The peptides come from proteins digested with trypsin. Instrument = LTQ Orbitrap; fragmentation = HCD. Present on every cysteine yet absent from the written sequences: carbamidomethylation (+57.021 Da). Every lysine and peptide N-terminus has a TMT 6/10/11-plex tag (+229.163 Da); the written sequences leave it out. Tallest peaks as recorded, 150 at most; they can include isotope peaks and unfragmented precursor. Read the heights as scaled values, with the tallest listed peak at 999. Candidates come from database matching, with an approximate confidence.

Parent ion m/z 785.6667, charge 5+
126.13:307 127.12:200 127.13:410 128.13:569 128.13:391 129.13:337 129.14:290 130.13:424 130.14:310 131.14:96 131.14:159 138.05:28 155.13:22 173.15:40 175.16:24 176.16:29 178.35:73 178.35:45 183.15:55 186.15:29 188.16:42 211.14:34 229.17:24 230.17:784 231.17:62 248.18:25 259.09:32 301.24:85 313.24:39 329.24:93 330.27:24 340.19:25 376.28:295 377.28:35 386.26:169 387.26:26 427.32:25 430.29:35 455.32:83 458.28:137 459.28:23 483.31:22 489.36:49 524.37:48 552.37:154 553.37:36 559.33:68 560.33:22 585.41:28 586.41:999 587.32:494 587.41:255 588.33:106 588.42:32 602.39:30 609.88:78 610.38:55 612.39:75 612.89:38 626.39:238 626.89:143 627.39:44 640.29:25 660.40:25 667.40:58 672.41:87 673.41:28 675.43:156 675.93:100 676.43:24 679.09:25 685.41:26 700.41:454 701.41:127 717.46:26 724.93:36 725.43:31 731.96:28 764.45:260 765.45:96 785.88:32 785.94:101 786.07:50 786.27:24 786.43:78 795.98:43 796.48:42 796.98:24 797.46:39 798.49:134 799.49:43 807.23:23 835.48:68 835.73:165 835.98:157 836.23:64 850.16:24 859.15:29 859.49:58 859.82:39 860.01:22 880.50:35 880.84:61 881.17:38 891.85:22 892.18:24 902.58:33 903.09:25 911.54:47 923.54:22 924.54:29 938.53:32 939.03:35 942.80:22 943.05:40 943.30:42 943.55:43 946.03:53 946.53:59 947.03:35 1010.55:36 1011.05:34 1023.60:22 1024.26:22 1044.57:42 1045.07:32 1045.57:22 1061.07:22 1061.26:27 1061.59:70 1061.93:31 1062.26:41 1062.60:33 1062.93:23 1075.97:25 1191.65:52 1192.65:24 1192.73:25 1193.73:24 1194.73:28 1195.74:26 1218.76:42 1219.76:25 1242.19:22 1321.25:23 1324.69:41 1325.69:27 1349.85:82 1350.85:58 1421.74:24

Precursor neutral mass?
A neutral mass of 3923.297 Da follows from (m/z − 1.00728) × 5.

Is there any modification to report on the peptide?
No, none to report.

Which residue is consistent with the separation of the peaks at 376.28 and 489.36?
Observed 113.08, residue mass 113.08, matched to leucine or isoleucine (L/I).

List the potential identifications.
1. VEELPPKPLEQGDETPKPPKPDPLK	0.99

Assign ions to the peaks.
586.41: y3
230.17: cleaved tag
128.13: tag reporter
587.32: b3
700.41: b4
130.13: tag reporter
127.13: tag reporter
128.13: tag reporter
129.13: tag reporter
130.14: tag reporter
126.13: tag reporter
376.28: y1
129.14: tag reporter
764.45: int. PPKPD
587.41: y3 isotope
626.39: b7++
127.12: tag reporter
131.14: tag reporter
675.43: y8++
552.37: int. PPK
626.89: b7++ isotope
458.28: b2
798.49: y5
701.41: b4 isotope
588.33: b3 isotope
675.93: y8++ isotope
765.45: int. PPKPD isotope
131.14: tag reporter
329.24: b1
672.41: a4
301.24: a1
455.32: int. PK
1349.85: y8
559.33: a3
231.17: cleaved tag isotope
946.53: b13++ isotope
1350.85: y8 isotope
667.40: int. PKPD
859.49: b17+++ isotope
183.15: int. LP-CO
946.03: b13++
489.36: y2
627.39: b7++ 2nd isotope
799.49: y5 isotope
795.98: b10++
796.48: b10++ isotope
797.46: b5
859.82: b17+++ 2nd isotope
553.37: int. PPK isotope
1010.55: b14++
377.28: y1 isotope
430.29: a2
947.03: b13++ 2nd isotope
1011.05: b14++ isotope
211.14: int. LP
902.58: y10++
588.42: y3 2nd isotope
259.09: int. EE
859.15: b17+++
673.41: a4 isotope
685.41: int. ETPK
903.09: y10++ isotope
640.29: int. PLEQGD
340.19: int. ELP
427.32: int. PK-CO
892.18: y18+++ isotope
676.43: y8++ 2nd isotope
796.98: b10++ 2nd isotope
459.28: b2 isotope
891.85: y18+++
1061.07: b15++
560.33: a3 isotope
860.01: b11++

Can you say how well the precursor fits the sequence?
Referenced to the computed m/z of 785.6672, the error is -0.7 ppm.

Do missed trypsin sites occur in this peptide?
Zero.

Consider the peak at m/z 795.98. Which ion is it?
Peak at m/z 795.98, assigned b10++: the first 10 residues (VEELPPKPLE), charge 2+.